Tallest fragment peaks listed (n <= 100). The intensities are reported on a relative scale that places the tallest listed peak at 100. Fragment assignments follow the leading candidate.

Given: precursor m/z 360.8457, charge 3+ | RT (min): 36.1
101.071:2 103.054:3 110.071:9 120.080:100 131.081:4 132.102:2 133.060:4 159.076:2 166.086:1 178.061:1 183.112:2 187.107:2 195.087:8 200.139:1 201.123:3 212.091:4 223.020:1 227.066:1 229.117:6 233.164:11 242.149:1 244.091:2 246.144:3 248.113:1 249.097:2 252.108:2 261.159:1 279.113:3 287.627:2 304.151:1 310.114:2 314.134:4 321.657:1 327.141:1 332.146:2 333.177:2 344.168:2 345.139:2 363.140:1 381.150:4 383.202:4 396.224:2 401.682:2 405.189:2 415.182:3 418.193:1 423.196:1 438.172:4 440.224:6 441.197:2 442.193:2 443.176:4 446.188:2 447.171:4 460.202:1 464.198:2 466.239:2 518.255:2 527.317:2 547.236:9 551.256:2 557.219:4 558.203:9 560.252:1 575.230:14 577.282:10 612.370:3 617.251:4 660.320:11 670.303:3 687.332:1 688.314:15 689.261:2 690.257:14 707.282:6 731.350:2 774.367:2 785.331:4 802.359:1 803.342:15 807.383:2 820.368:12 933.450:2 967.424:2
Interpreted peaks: 132.102 y1; 246.144 y2; 383.202 y3; 440.224 y4; 577.282 y5; 820.368 y7; 933.450 y8; 261.159 b2; 418.193 b7(2+); 229.117 y2-NH3; 423.196 y4-NH3; 560.252 y5-NH3; 688.314 y6-NH3; 802.359 y7-H2O; 803.342 y7-NH3; 401.682 y7-H2O(2+); 233.164 a2; 195.087 internal HG; 244.091 internal DQ; 252.108 internal HN; 332.146 internal HGH; 381.150 internal DQH; 438.172 internal DQHG; 446.188 internal HGHN; 460.202 internal QHGH; 101.071 imm. Q; 110.071 imm. H; 120.080 imm. F
Proposed peptides:
1) FLDQHGHNL, 99%
PTMs: none | Molecular formula: C48H69N15O14 | Theoretical neutral mass: 1079.5148 Da | Precursor error: +0.4 ppm | Backbone bonds with an ion: 7 of 8 | Protein match: Microtubule-actin cross-linking factor 1, isoforms 1/2/3/4/5 (MACF1, Q9UPN3)

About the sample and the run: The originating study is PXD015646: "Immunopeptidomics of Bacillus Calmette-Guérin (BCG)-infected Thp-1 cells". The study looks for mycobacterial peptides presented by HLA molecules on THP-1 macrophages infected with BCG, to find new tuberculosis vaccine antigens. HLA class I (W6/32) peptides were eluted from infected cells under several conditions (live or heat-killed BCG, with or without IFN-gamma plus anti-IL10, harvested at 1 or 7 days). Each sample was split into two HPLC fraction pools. Sample details: organism: Homo sapiens infected with Mycobacterium bovis BCG; strain: THP-1; material: macrophage-like cells (PMA-differentiated); treatment: infection with BCG-GFP; extract: HLA class I-bound peptides (W6/32 immunoprecipitation); fraction: pooled even HPLC fractions. Prep note: protease digestion skipped. Spectra from Orbitrap Fusion Lumos.